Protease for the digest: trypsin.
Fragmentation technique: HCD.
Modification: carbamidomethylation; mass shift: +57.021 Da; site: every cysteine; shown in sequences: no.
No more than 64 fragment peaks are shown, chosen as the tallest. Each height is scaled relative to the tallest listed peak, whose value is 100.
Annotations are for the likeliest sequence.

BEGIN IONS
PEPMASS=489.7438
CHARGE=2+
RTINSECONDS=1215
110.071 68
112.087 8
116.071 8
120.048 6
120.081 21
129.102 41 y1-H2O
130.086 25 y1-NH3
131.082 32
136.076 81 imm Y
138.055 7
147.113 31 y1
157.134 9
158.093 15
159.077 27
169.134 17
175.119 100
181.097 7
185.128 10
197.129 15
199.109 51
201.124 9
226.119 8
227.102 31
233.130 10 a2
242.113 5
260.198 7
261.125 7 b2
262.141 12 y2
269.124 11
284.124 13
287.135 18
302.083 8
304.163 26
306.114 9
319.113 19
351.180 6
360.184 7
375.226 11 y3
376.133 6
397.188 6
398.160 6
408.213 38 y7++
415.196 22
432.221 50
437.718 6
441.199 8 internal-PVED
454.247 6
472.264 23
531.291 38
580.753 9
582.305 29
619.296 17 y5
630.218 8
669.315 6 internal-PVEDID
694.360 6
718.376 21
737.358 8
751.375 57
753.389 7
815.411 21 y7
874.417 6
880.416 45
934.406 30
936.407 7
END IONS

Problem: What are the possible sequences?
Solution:
1. YPVEDIDK 99%